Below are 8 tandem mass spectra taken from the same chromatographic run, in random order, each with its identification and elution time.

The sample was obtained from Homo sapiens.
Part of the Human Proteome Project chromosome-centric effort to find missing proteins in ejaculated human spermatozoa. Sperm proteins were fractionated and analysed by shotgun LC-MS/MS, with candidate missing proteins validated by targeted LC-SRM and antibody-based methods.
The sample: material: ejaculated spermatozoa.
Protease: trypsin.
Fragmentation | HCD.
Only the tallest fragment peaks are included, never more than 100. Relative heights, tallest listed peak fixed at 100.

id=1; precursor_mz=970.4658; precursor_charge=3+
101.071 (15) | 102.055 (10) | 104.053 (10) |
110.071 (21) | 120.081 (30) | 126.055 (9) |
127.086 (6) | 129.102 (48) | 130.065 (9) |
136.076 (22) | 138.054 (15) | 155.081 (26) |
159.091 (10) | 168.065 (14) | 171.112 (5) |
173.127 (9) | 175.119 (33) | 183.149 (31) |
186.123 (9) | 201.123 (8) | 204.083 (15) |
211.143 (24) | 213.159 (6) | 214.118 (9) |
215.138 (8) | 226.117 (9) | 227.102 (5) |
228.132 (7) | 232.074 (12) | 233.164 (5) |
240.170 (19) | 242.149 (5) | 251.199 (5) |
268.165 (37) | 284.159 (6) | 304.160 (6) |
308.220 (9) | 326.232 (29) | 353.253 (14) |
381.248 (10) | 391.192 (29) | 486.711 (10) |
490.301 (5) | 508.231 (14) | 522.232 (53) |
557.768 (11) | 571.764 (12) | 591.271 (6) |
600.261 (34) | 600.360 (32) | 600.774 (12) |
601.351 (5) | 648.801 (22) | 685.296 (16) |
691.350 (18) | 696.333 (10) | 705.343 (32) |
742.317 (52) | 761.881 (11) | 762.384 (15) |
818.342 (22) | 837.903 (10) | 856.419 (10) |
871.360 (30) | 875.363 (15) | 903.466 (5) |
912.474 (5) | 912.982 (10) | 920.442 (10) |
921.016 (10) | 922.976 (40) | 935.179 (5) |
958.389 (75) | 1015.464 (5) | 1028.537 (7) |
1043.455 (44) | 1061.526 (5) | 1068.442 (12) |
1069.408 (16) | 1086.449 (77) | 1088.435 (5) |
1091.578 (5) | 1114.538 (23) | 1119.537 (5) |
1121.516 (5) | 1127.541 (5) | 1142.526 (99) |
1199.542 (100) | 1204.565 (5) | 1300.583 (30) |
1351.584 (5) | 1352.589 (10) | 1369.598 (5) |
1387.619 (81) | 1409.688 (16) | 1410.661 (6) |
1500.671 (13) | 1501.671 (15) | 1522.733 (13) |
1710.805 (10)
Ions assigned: 175.119 y1, 304.160 y2, 391.192 y3, 522.232 y4, 685.296 y5, 742.317 y6, 871.360 y7, 958.389 y8, 1086.449 y9, 1300.583 y11, 1387.619 y12, 232.074 b2, 818.342 b7, 875.363 b8, 486.711 b9²⁺, 1043.455 b10, 1142.526 b11, 571.764 b11²⁺, 1199.542 b12, 648.801 b13²⁺, 1409.688 b14, 705.343 b14²⁺, 761.881 b15²⁺, 912.474 b18²⁺, 1068.442 y9-H2O, 1369.598 y12-H2O, 591.271 b12-H2O²⁺, 696.333 b14-H2O²⁺, 903.466 b18-H2O²⁺, 1015.464 a10, 127.086 internal-GP-CO, 155.081 internal-GP, 171.112 internal-AV, 173.127 internal-IS-CO, 183.149 internal-PL-CO, 201.123 internal-IS, 211.143 internal-PL, 215.138 internal-TL, 226.117 internal-GPA, 228.132 internal-AVG, 242.149 internal-LQ, 268.165 internal-PAV, 381.248 internal-GPLI, 101.071 immonium Q, 102.055 immonium E, 104.053 immonium M, 136.076 immonium Y, 762.384 b15²⁺ M+1, 912.982 b18²⁺ M+1
Possible sequences:
- C(cam)AAERTEGPAVGPLISTLQSEGYMSER	very high, 99%
RT (min): 65.2

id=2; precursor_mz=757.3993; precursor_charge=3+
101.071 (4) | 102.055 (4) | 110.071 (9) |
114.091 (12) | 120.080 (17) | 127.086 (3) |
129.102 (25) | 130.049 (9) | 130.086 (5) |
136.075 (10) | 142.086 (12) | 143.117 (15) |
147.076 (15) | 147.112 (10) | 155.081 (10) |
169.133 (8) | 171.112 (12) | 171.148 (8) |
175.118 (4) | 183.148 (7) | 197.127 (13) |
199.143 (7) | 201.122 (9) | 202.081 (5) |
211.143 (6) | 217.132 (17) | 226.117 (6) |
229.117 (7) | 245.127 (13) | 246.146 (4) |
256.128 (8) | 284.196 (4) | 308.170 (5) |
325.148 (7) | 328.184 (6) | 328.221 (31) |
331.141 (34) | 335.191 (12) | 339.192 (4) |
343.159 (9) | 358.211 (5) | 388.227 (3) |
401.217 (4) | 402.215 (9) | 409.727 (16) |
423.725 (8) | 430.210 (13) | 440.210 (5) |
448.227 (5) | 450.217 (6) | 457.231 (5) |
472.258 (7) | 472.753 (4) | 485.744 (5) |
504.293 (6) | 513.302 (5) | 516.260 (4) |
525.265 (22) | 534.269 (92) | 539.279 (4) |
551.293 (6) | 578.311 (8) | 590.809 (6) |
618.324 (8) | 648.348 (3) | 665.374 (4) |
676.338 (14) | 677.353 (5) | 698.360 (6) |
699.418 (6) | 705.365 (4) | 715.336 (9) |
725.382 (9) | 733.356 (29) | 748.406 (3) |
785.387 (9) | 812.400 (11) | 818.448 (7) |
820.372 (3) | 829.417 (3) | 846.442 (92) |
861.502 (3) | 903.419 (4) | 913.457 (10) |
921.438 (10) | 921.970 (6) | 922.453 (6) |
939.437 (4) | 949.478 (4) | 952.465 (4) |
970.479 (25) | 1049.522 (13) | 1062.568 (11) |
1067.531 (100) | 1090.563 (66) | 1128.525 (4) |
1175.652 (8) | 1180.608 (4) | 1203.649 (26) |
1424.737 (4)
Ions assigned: 147.112 y1, 335.191 y3, 450.217 y4, 578.311 y5, 725.382 y6, 913.457 y8, 457.231 y8²⁺, 970.479 y9, 485.744 y9²⁺, 1067.531 y10, 534.269 y10²⁺, 1180.608 y11, 590.809 y11²⁺, 1424.737 y13, 142.086 b1, 229.117 b2, 343.159 b3, 440.210 b4, 539.279 b5, 676.338 b6, 733.356 b7, 846.442 b8, 423.725 b8²⁺, 1090.563 b10, 1203.649 b11, 129.102 y1-H2O, 130.086 y1-NH3, 448.227 y8-H2O²⁺, 952.465 y9-H2O, 1049.522 y10-H2O, 525.265 y10-H2O²⁺, 325.148 b3-H2O, 829.417 b8-NH3, 114.091 a1, 201.122 a2, 705.365 a7, 818.448 a8, 1062.568 a10, 1175.652 a11, 127.086 internal-PG-CO, 143.117 internal-GL-CO, 155.081 internal-PG, 169.133 internal-PV-CO, 171.112 internal-GL, 183.148 internal-LP-CO, 197.127 internal-PV, 202.081 internal-SN, 211.143 internal-LP, 217.132 internal-PF-CO, 245.127 internal-PF, 256.128 internal-PGT, 308.170 internal-HGL, 358.211 internal-LPF, 504.293 internal-PVHGL, 618.324 internal-PGTSFK, 110.071 immonium H, 120.080 immonium F
Possible sequences:
- (ac)-VSNPVHGLPFLPGTSFKDSTK	very high, 99%
RT (min): 67.0

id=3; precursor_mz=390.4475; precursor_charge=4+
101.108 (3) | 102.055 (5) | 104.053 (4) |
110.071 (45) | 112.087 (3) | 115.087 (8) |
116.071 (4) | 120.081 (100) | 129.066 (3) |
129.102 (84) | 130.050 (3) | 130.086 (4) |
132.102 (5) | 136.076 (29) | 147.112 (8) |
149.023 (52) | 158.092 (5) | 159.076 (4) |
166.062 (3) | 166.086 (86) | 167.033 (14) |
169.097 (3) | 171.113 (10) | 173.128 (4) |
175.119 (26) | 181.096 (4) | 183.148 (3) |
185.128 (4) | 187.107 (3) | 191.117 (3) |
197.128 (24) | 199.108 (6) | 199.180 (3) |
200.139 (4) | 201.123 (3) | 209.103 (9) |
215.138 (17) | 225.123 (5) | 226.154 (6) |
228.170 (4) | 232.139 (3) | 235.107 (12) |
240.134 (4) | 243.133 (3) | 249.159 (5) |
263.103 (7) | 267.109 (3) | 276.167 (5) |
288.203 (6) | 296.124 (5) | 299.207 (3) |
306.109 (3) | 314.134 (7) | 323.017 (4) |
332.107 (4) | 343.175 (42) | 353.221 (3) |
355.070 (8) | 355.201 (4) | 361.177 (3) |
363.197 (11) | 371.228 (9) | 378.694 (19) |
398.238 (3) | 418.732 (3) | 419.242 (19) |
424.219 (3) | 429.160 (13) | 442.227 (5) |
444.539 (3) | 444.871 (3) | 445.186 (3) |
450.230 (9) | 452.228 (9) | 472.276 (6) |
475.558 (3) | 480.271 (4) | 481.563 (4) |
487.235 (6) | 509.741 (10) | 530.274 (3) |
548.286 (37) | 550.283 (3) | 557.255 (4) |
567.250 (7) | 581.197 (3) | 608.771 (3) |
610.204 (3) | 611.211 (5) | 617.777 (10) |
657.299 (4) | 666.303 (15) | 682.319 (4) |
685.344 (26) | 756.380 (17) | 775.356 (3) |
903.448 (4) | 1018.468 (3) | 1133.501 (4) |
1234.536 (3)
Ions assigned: 175.119 y1, 288.203 y2, 419.242 y3, 548.286 y4, 685.344 y5, 343.175 y5²⁺, 756.380 y6, 378.694 y6²⁺, 903.448 y7, 452.228 y7²⁺, 1018.468 y8, 509.741 y8²⁺, 1133.501 y9, 567.250 y9²⁺, 617.777 y10²⁺, 666.303 y11²⁺, 444.539 y11³⁺, 487.235 y12³⁺, 228.170 b2, 158.092 y1-NH3, 530.274 y4-H2O, 608.771 y10-H2O²⁺, 657.299 y11-H2O²⁺, 171.113 internal-PT-CO, 181.096 internal-PT-H2O, 199.108 internal-PT, 209.103 internal-AH, 226.154 internal-KP, 235.107 internal-DF-CO, 263.103 internal-DF, 267.109 internal-HE, 296.124 internal-PTD-H2O, 314.134 internal-PTD, 332.107 internal-TDD, 429.160 internal-PTDD, 442.227 internal-KPTD, 101.108 immonium K, 102.055 immonium E, 104.053 immonium M, 110.071 immonium H, 112.087 immonium R-NH3, 120.081 immonium F, 444.871 y11³⁺ M+1
Possible sequences:
- VKPTDDFAHEMIR	very high, 99%
RT (min): 39.8

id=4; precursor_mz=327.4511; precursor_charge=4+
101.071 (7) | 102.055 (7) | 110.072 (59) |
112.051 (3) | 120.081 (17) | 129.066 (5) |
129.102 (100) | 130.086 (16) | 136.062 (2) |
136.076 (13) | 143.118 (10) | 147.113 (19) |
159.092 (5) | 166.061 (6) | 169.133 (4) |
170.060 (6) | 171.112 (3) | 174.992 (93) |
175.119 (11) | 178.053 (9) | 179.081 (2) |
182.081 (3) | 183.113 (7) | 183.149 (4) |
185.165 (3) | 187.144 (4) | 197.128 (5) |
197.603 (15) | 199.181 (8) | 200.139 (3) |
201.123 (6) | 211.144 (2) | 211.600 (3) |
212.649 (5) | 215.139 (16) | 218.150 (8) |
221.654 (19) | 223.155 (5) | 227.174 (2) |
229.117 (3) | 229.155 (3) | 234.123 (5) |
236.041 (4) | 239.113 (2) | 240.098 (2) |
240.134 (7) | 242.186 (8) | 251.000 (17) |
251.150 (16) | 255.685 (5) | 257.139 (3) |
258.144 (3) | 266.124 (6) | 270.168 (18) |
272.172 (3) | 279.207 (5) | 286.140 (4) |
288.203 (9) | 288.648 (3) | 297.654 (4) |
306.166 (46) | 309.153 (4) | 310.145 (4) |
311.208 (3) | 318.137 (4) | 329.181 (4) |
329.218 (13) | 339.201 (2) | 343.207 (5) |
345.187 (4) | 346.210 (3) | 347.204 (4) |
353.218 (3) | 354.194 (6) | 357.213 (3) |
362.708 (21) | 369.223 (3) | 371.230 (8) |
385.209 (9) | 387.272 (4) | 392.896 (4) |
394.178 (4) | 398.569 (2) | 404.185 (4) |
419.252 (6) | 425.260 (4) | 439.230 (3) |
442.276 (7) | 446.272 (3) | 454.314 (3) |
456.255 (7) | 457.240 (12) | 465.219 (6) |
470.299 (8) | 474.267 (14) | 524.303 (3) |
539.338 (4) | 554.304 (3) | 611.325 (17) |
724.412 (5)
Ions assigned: 147.113 y1, 218.150 y2, 346.210 y3, 474.267 y4, 611.325 y5, 306.166 y5²⁺, 724.412 y6, 362.708 y6²⁺, 419.252 y7²⁺, 398.569 y10³⁺, 242.186 b2, 371.230 b3, 470.299 b4, 129.102 y1-H2O, 130.086 y1-NH3, 200.139 y2-H2O, 201.123 y2-NH3, 329.181 y3-NH3, 456.255 y4-H2O, 457.240 y4-NH3, 297.654 y5-NH3²⁺, 354.194 y6-NH3²⁺, 353.218 b3-H2O, 357.213 internal-KQ(deam)V, 465.219 internal-HQQA, 101.071 immonium Q, 110.072 immonium H
Possible sequences:
- LKQ(deam)VLLHQQAK	very high, 99%
RT (min): 18.3

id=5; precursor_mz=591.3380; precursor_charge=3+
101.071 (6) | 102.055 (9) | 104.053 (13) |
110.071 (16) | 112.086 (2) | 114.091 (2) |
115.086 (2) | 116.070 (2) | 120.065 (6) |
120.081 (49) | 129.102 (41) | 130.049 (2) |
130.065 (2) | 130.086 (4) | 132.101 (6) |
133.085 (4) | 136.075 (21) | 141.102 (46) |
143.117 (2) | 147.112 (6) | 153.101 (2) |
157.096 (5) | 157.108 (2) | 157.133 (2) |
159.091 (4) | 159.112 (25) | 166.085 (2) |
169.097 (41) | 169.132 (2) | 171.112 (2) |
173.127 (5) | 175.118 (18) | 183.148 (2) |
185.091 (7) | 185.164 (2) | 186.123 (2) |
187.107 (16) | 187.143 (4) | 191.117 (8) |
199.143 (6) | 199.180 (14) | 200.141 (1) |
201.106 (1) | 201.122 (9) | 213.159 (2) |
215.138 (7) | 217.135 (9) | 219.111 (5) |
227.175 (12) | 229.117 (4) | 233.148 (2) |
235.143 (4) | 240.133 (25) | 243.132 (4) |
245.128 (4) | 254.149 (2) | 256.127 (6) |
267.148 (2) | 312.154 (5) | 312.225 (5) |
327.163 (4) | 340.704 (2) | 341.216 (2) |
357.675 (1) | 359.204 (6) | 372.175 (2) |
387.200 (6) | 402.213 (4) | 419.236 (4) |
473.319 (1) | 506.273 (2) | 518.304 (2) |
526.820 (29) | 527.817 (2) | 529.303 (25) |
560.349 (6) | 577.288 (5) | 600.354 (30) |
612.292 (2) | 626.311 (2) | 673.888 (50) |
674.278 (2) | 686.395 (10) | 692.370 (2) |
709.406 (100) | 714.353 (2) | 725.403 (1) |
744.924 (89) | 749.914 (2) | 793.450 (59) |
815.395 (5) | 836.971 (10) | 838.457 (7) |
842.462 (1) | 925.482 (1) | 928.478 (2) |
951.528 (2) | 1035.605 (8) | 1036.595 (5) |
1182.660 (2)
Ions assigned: 175.118 y1, 419.236 y3, 686.395 y6, 526.820 y9²⁺, 600.354 y10²⁺, 673.888 y11²⁺, 709.406 y12²⁺, 744.924 y13²⁺, 793.450 y14²⁺, 529.303 y14³⁺, 836.971 y15²⁺, 187.107 b2, 157.108 y1-H2O, 402.213 y3-NH3, 1035.605 y9-NH3, 518.304 y9-NH3²⁺, 169.097 b2-H2O, 159.112 a2, 143.117 internal-GI-CO, 157.096 internal-SP-CO, 171.112 internal-GI, 185.091 internal-SP, 191.117 internal-AF-CO, 219.111 internal-AF, 240.133 internal-PAA, 245.128 internal-FP, 256.127 internal-SPA, 327.163 internal-SPAA, 387.200 internal-PAAF, 112.086 immonium R-NH3, 120.081 immonium F
Possible sequences:
- VSPAAFFPLRPGIPFR	very high, 99%
RT (min): 71.0

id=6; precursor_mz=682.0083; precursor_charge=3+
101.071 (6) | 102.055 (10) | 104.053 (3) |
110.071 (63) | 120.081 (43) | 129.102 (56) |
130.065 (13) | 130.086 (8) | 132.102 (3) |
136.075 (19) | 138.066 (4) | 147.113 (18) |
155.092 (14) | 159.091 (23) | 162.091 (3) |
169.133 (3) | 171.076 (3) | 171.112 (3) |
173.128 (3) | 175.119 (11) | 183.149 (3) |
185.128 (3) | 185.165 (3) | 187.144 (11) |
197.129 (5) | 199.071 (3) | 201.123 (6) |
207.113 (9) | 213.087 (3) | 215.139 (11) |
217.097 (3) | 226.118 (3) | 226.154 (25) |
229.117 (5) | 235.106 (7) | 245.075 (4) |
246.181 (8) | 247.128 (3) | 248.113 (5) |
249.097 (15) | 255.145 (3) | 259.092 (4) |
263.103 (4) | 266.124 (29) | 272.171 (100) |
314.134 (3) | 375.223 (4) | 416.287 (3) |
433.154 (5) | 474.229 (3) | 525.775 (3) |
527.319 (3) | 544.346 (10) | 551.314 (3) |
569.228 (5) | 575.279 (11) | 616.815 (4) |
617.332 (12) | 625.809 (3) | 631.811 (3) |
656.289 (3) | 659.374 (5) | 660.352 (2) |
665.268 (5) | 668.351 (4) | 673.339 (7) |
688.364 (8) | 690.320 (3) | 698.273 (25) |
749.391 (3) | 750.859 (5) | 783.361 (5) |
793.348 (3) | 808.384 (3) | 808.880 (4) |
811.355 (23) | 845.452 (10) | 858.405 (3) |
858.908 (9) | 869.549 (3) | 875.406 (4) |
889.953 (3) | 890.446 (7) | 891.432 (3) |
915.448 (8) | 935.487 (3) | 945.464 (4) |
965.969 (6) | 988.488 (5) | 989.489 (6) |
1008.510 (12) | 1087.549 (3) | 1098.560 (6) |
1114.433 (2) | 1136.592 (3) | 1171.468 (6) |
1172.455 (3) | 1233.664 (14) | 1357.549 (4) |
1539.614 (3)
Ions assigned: 147.113 y1, 246.181 y2, 416.287 y4, 544.346 y5, 659.374 y6, 845.452 y7, 1008.510 y8, 1136.592 y9, 1233.664 y10, 617.332 y10²⁺, 889.953 y15²⁺, 266.124 b2, 569.228 b5, 698.273 b6, 811.355 b7, 129.102 y1-H2O, 130.086 y1-NH3, 527.319 y5-NH3, 945.464 y16-NH3²⁺, 248.113 b2-H2O, 249.097 b2-NH3, 793.348 b7-H2O, 783.361 a7, 433.154 internal-SSEE, 690.320 internal-PKYWD, 101.071 immonium Q, 102.055 immonium E, 110.071 immonium H, 136.075 immonium Y, 159.091 immonium W
Possible sequences:
- HQSSEEIPKYWDQGLVK	very high, 99%
RT (min): 51.5

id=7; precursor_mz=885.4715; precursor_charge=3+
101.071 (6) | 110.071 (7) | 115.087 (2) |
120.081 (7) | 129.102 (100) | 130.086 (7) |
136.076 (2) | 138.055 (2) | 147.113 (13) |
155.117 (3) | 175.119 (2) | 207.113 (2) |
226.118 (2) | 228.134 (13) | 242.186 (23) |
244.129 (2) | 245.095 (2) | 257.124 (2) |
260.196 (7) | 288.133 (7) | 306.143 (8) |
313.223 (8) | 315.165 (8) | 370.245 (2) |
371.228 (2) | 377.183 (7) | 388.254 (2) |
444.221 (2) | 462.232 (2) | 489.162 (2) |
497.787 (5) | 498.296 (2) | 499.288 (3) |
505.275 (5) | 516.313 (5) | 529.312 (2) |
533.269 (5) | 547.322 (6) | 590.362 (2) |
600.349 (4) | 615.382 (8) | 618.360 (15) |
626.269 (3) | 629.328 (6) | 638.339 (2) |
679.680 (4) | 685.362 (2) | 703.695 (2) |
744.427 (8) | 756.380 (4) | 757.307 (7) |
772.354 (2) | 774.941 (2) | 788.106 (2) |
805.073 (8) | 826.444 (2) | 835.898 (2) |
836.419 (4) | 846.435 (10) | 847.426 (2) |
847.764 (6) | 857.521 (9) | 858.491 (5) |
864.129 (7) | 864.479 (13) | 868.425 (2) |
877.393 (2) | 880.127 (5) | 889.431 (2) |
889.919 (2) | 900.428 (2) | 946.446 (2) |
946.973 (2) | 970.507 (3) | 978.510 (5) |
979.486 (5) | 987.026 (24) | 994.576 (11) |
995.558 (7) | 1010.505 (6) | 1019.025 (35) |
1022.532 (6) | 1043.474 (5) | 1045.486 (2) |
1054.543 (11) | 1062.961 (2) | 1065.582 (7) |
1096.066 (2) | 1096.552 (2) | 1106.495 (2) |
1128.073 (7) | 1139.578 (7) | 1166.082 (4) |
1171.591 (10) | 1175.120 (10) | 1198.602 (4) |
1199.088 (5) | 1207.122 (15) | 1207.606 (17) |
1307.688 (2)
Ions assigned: 147.113 y1, 260.196 y2, 388.254 y3, 516.313 y4, 615.382 y5, 744.427 y6, 994.576 y8, 497.787 y8²⁺, 774.941 y13²⁺, 970.507 y16²⁺, 1019.025 y17²⁺, 1054.543 y18²⁺, 1128.073 y19²⁺, 1171.591 y20²⁺, 1207.122 y21²⁺, 805.073 y21³⁺, 242.186 b2, 313.223 b3, 547.322 b5, 618.360 b6, 129.102 y1-H2O, 130.086 y1-NH3, 370.245 y3-H2O, 371.228 y3-NH3, 499.288 y4-NH3, 987.026 y17-CH4SO²⁺, 1010.505 y17-NH3²⁺, 1198.602 y21-NH3²⁺, 529.312 b5-H2O, 600.349 b6-H2O, 590.362 a6, 288.133 internal-ASF-H2O, 306.143 internal-ASF, 377.183 internal-ASFA, 489.162 internal-PM(ox)ED, 101.071 immonium Q, 110.071 immonium H, 120.081 immonium F
Possible sequences:
- LKASFAPM(ox)EDKLNQAHLEVQQLK	very high, 99%
RT (min): 52.0

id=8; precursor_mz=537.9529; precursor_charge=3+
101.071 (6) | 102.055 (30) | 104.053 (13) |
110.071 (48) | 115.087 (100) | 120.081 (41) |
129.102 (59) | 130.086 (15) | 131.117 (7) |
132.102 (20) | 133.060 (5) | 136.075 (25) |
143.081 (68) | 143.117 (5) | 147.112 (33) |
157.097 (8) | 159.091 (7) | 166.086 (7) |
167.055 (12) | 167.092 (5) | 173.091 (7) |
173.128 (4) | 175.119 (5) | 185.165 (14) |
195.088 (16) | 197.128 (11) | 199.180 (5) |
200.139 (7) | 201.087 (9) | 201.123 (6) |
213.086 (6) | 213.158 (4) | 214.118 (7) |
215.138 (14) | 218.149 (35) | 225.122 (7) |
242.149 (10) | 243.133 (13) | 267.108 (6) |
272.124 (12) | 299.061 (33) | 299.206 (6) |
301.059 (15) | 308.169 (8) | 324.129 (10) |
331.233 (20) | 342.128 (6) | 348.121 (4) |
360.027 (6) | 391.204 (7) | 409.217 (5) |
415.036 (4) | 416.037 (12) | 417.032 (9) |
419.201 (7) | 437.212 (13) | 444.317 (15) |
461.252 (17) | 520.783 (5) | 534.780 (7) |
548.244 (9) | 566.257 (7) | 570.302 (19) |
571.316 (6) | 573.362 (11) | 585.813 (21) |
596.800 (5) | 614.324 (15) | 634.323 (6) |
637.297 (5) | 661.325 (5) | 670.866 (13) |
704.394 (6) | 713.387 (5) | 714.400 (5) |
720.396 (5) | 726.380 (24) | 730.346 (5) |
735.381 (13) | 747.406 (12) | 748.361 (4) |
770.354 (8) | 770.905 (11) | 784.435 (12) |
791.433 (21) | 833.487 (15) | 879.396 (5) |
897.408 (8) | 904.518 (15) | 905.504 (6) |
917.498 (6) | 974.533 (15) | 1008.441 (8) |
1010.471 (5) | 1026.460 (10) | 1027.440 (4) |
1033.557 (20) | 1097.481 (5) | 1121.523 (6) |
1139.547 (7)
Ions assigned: 147.112 y1, 218.149 y2, 331.233 y3, 444.317 y4, 573.362 y5, 704.394 y6, 791.433 y7, 904.518 y8, 1033.557 y9, 585.813 y10²⁺, 614.324 y11²⁺, 670.866 y12²⁺, 735.381 y13²⁺, 770.905 y14²⁺, 143.081 b2, 272.124 b3, 129.102 y1-H2O, 130.086 y1-NH3, 200.139 y2-H2O, 201.123 y2-NH3, 726.380 y13-H2O²⁺, 115.087 a2, 167.092 internal-GH-CO, 173.091 internal-AE-CO, 195.088 internal-GH, 201.087 internal-AE, 215.138 internal-EL-CO, 225.122 internal-EL-H2O, 243.133 internal-EL, 267.108 internal-HE, 308.169 internal-LGH, 324.129 internal-GHE, 348.121 internal-SME, 437.212 internal-ELGH, 102.055 immonium E, 104.053 immonium M, 110.071 immonium H
Possible sequences:
- AAELGHELSMEILAK	very high, 99%
Further peaks fit a co-eluting peptide: VGGLLQEVMK [z=2] - 157.097 b2, 214.118 b3, 634.323 y5, 747.406 y6, 974.533 y9
RT (min): 59.8